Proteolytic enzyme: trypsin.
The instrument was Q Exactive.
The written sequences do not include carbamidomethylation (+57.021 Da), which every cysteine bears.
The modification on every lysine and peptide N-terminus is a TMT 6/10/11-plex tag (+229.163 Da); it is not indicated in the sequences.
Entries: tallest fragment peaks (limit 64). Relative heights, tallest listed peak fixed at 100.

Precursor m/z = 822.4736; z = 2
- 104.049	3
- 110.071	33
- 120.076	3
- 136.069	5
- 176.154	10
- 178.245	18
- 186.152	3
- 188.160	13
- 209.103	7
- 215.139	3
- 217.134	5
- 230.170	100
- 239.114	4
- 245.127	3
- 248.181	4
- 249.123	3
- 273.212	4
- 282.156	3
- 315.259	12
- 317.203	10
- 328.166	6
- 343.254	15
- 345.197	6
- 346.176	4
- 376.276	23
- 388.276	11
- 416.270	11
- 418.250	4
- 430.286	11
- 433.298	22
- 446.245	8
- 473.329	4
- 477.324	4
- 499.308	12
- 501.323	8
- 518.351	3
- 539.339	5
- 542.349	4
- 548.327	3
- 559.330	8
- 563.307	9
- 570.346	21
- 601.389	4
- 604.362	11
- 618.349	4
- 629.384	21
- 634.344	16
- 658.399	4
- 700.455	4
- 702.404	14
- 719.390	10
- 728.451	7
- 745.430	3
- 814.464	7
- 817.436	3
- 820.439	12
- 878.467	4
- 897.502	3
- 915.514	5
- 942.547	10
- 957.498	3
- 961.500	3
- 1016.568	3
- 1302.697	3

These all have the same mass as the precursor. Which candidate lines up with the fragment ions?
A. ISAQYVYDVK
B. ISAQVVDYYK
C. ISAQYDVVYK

B - ISAQVVDYYK.

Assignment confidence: near certain
Interpreted peaks:
230.170 tag ion
315.259 a1
343.254 b1
376.276 y1
430.286 b2
473.329 a3
501.323 b3
539.339 y2
563.307 y7-H2O++
601.389 a4
629.384 b4
700.455 a5
702.404 y3
728.451 b5
817.436 y4
942.547 b7